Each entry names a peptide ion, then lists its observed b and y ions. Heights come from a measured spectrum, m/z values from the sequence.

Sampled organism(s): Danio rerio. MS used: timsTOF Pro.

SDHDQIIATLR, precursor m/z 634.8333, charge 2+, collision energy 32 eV
mz 340.125 intensity 82 (b3) / mz 455.152 intensity 100 (b4) / mz 460.288 intensity 94 (y4) / mz 573.372 intensity 72 (y5) / mz 583.211 intensity 78 (b5)
mz 686.456 intensity 48 (y6) / mz 696.295 intensity 76 (b6) / mz 814.515 intensity 98 (y7) / mz 880.416 intensity 72 (b8) / mz 929.541 intensity 20 (y8)
mz 1094.548 intensity 40 (b10)

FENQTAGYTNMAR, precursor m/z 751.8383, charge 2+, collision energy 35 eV
mz 377.197 intensity 38 (y3) / mz 391.161 intensity 48 (b3) / mz 491.239 intensity 32 (y4) / mz 519.220 intensity 17 (b4) / mz 592.287 intensity 31 (y5)
mz 620.267 intensity 16 (b5) / mz 691.305 intensity 25 (b6) / mz 748.326 intensity 35 (b7) / mz 755.350 intensity 29 (y6) / mz 812.372 intensity 32 (y7)
mz 883.409 intensity 51 (y8) / mz 911.389 intensity 60 (b8) / mz 984.457 intensity 100 (y9) / mz 1012.437 intensity 12 (b9)

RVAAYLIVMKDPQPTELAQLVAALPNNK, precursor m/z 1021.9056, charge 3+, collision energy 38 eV
mz 472.251 intensity 69 (y4) / mz 585.336 intensity 29 (y5) / mz 630.860 intensity 90 (b11 2+) / mz 656.373 intensity 77 (y6) / mz 674.398 intensity 83 (b6)
mz 727.410 intensity 70 (y7) / mz 743.416 intensity 50 (b13 2+) / mz 787.482 intensity 63 (b7) / mz 826.478 intensity 80 (y8) / mz 842.466 intensity 20 (b15 2+)
mz 886.551 intensity 13 (b8) / mz 902.502 intensity 37 (y17 2+) / mz 939.562 intensity 27 (y9) / mz 1017.591 intensity 54 (b9) / mz 1063.077 intensity 100 (b19 2+)
mz 1119.619 intensity 60 (b20 2+) / mz 1138.658 intensity 14 (y11) / mz 1169.154 intensity 26 (b21 2+) / mz 1204.672 intensity 74 (b22 2+) / mz 1296.733 intensity 99 (b24 2+)

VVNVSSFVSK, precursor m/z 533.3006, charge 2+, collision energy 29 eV
mz 234.145 intensity 38 (y2) / mz 313.187 intensity 88 (b3) / mz 333.213 intensity 50 (y3) / mz 412.255 intensity 42 (b4) / mz 480.282 intensity 79 (y4)
mz 567.314 intensity 47 (y5) / mz 654.346 intensity 99 (y6) / mz 733.388 intensity 20 (b7) / mz 753.414 intensity 100 (y7) / mz 867.457 intensity 67 (y8)
mz 966.525 intensity 10 (y9)

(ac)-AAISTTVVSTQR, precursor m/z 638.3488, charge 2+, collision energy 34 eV
mz 298.176 intensity 37 (b3) / mz 303.178 intensity 14 (y2) / mz 385.208 intensity 27 (b4) / mz 404.225 intensity 16 (y3) / mz 491.257 intensity 45 (y4)
mz 587.304 intensity 11 (b6) / mz 590.326 intensity 100 (y5) / mz 689.394 intensity 41 (y6) / mz 785.440 intensity 10 (b8) / mz 790.442 intensity 35 (y7)
mz 891.489 intensity 32 (y8) / mz 978.521 intensity 47 (y9) / mz 1091.605 intensity 10 (y10)

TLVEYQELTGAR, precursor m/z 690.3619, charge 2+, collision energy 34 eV
mz 215.139 intensity 75 (b2) / mz 303.178 intensity 32 (y3) / mz 314.207 intensity 70 (b3) / mz 404.225 intensity 37 (y4) / mz 443.250 intensity 39 (b4)
mz 517.309 intensity 100 (y5) / mz 606.313 intensity 17 (b5) / mz 646.352 intensity 35 (y6) / mz 734.372 intensity 24 (b6) / mz 774.410 intensity 41 (y7)
mz 863.415 intensity 6 (b7) / mz 937.474 intensity 23 (y8) / mz 1066.516 intensity 5 (y9) / mz 1077.546 intensity 63 (b9) / mz 1165.585 intensity 30 (y10)

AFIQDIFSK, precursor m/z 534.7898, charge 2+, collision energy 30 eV
mz 219.113 intensity 38 (b2) / mz 234.145 intensity 68 (y2) / mz 332.197 intensity 38 (b3) / mz 381.213 intensity 51 (y3) / mz 494.297 intensity 58 (y4)
mz 575.282 intensity 34 (b5) / mz 609.324 intensity 100 (y5) / mz 737.383 intensity 78 (y6) / mz 850.467 intensity 81 (y7) / mz 997.535 intensity 10 (y8)

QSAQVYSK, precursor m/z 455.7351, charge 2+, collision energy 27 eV
mz 234.145 intensity 45 (y2) / mz 287.135 intensity 100 (b3) / mz 397.208 intensity 93 (y3) / mz 415.194 intensity 28 (b4) / mz 496.277 intensity 15 (y4)
mz 624.335 intensity 14 (y5) / mz 695.372 intensity 27 (y6) / mz 782.404 intensity 31 (y7)

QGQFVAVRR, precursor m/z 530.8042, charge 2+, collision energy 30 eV
mz 314.146 intensity 68 (b3) / mz 331.220 intensity 31 (y2) / mz 430.288 intensity 47 (y3) / mz 461.214 intensity 15 (b4) / mz 501.326 intensity 100 (y4)
mz 560.283 intensity 32 (b5) / mz 600.394 intensity 43 (y5) / mz 631.320 intensity 49 (b6) / mz 730.388 intensity 13 (b7) / mz 747.462 intensity 25 (y6)
mz 875.521 intensity 53 (y7) / mz 886.489 intensity 64 (b8) / mz 932.542 intensity 28 (y8)

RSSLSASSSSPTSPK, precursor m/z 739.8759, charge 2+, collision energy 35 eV
mz 244.166 intensity 36 (y2) / mz 331.198 intensity 100 (y3) / mz 432.245 intensity 56 (y4) / mz 444.257 intensity 22 (b4) / mz 529.298 intensity 64 (y5)
mz 531.289 intensity 46 (b5) / mz 602.326 intensity 22 (b6) / mz 616.330 intensity 31 (y6) / mz 689.358 intensity 7 (b7) / mz 703.362 intensity 16 (y7)
mz 776.390 intensity 24 (b8) / mz 863.422 intensity 28 (b9) / mz 948.463 intensity 8 (y10) / mz 950.454 intensity 55 (b10) / mz 1035.495 intensity 7 (y11)
mz 1148.554 intensity 21 (b12) / mz 1148.579 intensity 7 (y12) / mz 1235.586 intensity 28 (b13) / mz 1235.611 intensity 34 (y13)

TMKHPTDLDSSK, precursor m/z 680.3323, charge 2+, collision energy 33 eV
mz 233.095 intensity 26 (b2) / mz 234.145 intensity 40 (y2) / mz 321.177 intensity 21 (y3) / mz 361.190 intensity 100 (b3) / mz 436.204 intensity 28 (y4)
mz 498.249 intensity 54 (b4) / mz 549.288 intensity 60 (y5) / mz 595.302 intensity 16 (b5) / mz 664.315 intensity 34 (y6) / mz 696.350 intensity 17 (b6)
mz 765.362 intensity 18 (y7) / mz 811.377 intensity 14 (b7) / mz 862.415 intensity 73 (y8) / mz 924.461 intensity 6 (b8) / mz 999.474 intensity 48 (y9)
mz 1039.488 intensity 8 (b9) / mz 1126.520 intensity 18 (b10) / mz 1127.569 intensity 14 (y10) / mz 1213.552 intensity 16 (b11)

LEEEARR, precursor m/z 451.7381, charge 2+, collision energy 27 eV
mz 243.134 intensity 91 (b2) / mz 331.220 intensity 47 (y2) / mz 372.177 intensity 62 (b3) / mz 402.257 intensity 80 (y3) / mz 531.300 intensity 31 (y4)
mz 572.256 intensity 51 (b5) / mz 660.342 intensity 75 (y5) / mz 789.385 intensity 100 (y6)

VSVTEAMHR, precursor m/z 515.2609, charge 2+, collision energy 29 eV
mz 286.176 intensity 8 (b3) / mz 312.178 intensity 46 (y2) / mz 387.224 intensity 24 (b4) / mz 443.218 intensity 32 (y3) / mz 514.255 intensity 68 (y4)
mz 516.266 intensity 8 (b5) / mz 587.304 intensity 35 (b6) / mz 643.298 intensity 64 (y5) / mz 744.346 intensity 100 (y6) / mz 843.414 intensity 33 (y7)
mz 930.446 intensity 62 (y8)